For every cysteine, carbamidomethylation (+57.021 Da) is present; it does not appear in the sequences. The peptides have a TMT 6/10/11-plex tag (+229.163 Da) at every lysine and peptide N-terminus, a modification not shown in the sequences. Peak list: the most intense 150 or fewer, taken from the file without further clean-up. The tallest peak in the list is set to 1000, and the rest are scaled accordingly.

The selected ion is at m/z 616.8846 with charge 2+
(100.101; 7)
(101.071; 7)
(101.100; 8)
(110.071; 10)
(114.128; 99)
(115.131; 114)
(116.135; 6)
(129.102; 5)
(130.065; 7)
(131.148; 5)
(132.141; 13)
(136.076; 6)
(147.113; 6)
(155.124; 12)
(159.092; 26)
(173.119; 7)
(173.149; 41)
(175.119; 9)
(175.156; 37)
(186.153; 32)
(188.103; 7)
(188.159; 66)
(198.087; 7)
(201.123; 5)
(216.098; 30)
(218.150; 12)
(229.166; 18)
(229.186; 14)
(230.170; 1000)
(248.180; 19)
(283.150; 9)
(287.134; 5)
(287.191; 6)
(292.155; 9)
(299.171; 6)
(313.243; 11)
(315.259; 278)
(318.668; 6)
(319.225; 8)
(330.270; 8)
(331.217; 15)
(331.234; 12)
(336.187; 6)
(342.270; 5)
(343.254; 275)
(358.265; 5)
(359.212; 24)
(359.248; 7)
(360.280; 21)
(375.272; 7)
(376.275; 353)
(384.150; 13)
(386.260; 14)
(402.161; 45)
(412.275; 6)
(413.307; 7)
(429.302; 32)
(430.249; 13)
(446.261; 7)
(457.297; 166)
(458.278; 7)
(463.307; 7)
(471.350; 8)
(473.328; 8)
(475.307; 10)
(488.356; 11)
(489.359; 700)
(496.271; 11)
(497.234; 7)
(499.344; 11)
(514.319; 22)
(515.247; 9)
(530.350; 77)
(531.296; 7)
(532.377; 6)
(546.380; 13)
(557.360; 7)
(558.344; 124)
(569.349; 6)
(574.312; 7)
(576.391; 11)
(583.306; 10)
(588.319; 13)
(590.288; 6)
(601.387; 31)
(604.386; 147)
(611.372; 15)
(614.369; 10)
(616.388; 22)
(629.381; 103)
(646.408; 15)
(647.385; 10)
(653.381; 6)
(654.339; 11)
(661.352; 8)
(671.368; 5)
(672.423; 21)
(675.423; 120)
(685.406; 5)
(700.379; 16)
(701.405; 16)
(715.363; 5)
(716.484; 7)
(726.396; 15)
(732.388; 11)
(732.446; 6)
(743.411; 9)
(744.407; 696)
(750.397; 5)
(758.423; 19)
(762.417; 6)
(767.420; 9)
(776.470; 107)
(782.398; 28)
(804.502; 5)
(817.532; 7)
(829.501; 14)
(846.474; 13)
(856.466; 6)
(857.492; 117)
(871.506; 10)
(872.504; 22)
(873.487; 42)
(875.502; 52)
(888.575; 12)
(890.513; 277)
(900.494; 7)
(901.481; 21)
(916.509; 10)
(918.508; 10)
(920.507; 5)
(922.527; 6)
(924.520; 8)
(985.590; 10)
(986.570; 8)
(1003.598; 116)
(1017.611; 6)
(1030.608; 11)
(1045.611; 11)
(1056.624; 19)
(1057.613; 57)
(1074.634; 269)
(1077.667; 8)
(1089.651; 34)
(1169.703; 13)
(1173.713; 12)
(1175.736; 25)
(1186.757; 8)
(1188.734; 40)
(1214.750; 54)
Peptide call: INTADIK (almost certain)
Modifications: only the fixed ones
Formula: C49[13C]8H99N11[15N]2O16
Theoretical neutral mass: 1231.7542 Da
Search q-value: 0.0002
Labelled peaks: intact tag (230.170) | y2 (489.359) | b5 (744.407) | y1 (376.275) | a1 (315.259) | y6 (890.513) | b1 (343.254) | b2 (457.297) | y3 (604.386) | b3 (558.344) | y4 (675.423) | b6 (857.492) | y5 (776.470) | b4 (629.381) | a3 (530.350) | internal NTAD (402.161) | y6-NH3 (873.487) | a2 (429.302) | a4 (601.387) | internal NT (216.098) | y6-H2O (872.504) | b5-H2O (726.396) | b4-H2O (611.372) | a6 (829.501) | y2-H2O (471.350) | y1-NH3 (359.248) | internal NT-H2O (198.087) | internal NT-CO (188.103) | y1-H2O (358.265) | reporter (131.148) | internal NTA (287.134)

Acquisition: The material is from Staphylococcus aureus. Cells or lysate treated with ticagrelor doses, heated across a temperature range; soluble protein collected, processed by modified SP3, trypsin-digested, TMT-labelled, analysed by shotgun LC-MS/MS on a Q Exactive Orbitrap. Sample conditions: tmt mix: ticagrelor doses and temperatures (2D thermal proteome profiling). Proteolysis was carried out with trypsin. Mass spectrometer: Q Exactive.